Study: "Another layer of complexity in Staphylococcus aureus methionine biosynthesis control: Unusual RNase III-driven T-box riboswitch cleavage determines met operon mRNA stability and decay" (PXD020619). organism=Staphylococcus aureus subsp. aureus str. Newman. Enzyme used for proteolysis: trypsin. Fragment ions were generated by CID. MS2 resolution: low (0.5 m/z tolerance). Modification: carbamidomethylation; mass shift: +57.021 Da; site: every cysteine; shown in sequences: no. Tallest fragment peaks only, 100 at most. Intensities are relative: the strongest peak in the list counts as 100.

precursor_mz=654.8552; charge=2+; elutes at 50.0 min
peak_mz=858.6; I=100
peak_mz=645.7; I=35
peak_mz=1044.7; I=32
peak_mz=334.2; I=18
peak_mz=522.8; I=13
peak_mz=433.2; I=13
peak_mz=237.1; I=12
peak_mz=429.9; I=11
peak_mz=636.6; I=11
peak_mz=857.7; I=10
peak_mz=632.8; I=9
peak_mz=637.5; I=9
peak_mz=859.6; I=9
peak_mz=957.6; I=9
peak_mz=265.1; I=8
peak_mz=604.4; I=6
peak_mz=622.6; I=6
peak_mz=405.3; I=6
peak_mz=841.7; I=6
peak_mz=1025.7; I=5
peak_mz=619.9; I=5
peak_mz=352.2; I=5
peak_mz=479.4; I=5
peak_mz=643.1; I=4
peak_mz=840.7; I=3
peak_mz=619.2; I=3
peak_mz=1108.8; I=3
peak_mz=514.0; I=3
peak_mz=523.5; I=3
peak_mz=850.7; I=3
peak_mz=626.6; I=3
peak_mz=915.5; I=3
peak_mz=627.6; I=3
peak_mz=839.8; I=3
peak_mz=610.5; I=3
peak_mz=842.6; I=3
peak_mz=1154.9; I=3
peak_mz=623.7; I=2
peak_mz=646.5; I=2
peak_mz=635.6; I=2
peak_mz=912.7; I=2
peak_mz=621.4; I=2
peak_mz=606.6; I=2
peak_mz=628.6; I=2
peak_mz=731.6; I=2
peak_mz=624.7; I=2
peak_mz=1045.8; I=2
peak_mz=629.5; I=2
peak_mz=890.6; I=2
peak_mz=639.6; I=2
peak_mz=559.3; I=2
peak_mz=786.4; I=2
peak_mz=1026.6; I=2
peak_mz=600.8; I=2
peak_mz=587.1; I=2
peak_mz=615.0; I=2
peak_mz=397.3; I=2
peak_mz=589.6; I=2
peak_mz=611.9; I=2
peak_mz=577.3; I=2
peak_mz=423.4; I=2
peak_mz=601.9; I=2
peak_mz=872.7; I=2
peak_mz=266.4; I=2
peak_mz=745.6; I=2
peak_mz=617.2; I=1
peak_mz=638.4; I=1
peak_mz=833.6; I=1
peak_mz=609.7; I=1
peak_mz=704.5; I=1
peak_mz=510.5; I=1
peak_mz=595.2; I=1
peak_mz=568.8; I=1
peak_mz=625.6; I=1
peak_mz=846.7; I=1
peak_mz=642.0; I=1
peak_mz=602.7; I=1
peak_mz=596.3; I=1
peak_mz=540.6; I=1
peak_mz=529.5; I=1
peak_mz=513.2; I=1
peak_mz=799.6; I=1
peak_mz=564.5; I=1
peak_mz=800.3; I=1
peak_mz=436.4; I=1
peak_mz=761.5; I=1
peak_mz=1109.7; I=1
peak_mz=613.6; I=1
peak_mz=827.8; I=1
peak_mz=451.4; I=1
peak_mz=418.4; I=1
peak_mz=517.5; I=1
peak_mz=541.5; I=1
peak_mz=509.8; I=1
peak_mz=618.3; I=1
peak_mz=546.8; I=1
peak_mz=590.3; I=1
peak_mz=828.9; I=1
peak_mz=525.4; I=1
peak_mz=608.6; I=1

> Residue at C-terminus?
Lysine, K.

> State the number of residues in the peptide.
11 residues long.

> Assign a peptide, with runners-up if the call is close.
{"TYSVPNHIIEK(+8.01)": "99%"}

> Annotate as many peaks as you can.
858.6 y7
429.9 y7^2
957.6 y8
479.4 y8^2
1044.7 y9
522.8 y9^2
604.4 y10^2
265.1 b2
352.2 b3
912.7 b8
1025.7 b9
840.7 y7-H2O
334.2 b3-H2O
433.2 b4-H2O
237.1 a2
645.7 precursor-H2O^2
859.6 y7 13C
1045.8 y9 13C

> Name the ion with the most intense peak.
Ion y7 is the peak at m/z 858.6: the last 7 residues (PNHIIEK), charge 1+.

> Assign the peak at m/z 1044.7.
The ion y9 gives the peak at m/z 1044.7; it corresponds to the last 9 residues (SVPNHIIEK), charge 1+.